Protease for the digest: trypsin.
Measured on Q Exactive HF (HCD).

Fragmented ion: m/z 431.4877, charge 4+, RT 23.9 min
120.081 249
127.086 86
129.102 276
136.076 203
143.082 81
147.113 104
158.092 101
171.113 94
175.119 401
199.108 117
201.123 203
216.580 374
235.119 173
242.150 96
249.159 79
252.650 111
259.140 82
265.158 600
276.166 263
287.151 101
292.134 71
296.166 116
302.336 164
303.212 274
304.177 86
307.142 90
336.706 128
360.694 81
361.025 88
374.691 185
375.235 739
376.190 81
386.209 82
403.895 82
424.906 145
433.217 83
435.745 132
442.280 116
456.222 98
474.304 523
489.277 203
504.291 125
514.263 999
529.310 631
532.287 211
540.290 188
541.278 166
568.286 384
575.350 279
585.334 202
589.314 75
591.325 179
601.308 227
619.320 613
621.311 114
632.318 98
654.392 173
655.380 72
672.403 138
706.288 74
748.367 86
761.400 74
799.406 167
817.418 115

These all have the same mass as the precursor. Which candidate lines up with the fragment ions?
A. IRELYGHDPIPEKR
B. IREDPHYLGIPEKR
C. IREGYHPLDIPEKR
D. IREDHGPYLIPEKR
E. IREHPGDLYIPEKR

Candidate B.

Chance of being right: 99%
Assigned peaks: 175.119 = y1, 303.212 = y2, 529.310 = y4, 265.158 = y4++, 403.895 = y10+++, 514.263 = b4, 748.367 = b6, 374.691 = b6++, 456.222 = b7++, 541.278 = b9++, 158.092 = y1-NH3, 127.086 = b2-NH3++, 568.286 = PHYLG internal, 136.076 = Imm-Y
Probably co-isolated: FREVSPTVVTR/3 at m/z 430.91, with 276.166 = y2, 304.177 = b2, 375.235 = y3, 433.217 = b3, 474.304 = y4, 532.287 = b4, 575.350 = y5, 619.320 = b5, 672.403 = y6, 817.418 = b7